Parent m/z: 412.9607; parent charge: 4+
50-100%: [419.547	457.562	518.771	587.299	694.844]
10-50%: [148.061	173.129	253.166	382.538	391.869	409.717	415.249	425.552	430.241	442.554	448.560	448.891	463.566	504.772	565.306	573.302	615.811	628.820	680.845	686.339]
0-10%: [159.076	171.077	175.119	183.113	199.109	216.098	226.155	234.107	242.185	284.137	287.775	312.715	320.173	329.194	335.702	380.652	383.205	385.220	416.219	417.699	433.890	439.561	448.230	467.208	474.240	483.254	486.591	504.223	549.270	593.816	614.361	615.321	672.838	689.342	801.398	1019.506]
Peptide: LRDNYRFAHTNIE (99%)
Modifications: none
Chemical formula: C72H109N23O22
Calculated mass: 1647.8118 Da
Mass error: +1.2 ppm
Bonds covered: 8 of 12
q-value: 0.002
Protein match: Protein disulfide-isomerase A3 (Pdia3, P27773)
Residues: 178-190
Protein's organism: Mus musculus
Precursor neutral mass: 1647.814 Da
Peaks accounted for: 518.77 = b8²⁺; 587.30 = b9²⁺; 694.84 = b11²⁺; 463.57 = b11³⁺; 148.06 = y1; 391.87 = b9³⁺; 628.82 = b10-H2O²⁺; 409.72 = b6²⁺; 253.17 = b2-NH3; 425.55 = b10³⁺; 1019.51 = b8-NH3; 801.40 = b6-NH3; 483.25 = b7²⁺; 216.10 = internal TN; 320.17 = internal YR; 385.22 = b3

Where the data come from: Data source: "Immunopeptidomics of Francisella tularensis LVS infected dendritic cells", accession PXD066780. The analysis was done without digesting the sample with a protease. The instrument in this experiment was Q Exactive.